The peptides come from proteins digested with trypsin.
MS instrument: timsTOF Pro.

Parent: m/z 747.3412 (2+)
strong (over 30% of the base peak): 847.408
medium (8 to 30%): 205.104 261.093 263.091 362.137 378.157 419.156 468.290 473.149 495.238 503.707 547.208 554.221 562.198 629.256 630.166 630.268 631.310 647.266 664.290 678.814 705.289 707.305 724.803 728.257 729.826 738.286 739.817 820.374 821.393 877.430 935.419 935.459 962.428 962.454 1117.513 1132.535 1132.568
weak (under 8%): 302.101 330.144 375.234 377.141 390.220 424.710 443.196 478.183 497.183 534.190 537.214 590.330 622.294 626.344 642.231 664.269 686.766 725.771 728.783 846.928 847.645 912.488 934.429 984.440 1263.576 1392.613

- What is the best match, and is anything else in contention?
  TMEGIDPQQSTMR
Posterior probability: 99%

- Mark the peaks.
  m/z 622.294: y5+
m/z 847.408: y7+
m/z 962.428: y8+
m/z 1132.535: y10+
m/z 1392.613: y12+
m/z 362.137: b3+
m/z 419.156: b4+
m/z 647.266: b6+
m/z 629.256: b6-H2O+

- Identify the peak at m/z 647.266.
  m/z: 647.266 | Ion: b6+ | Description: the first 6 residues (TMEGID), charge 1+

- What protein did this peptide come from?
  Rab GDP dissociation inhibitor (gdi2, A0A8D0A0M6, Sander lucioperca), residues 158 to 170.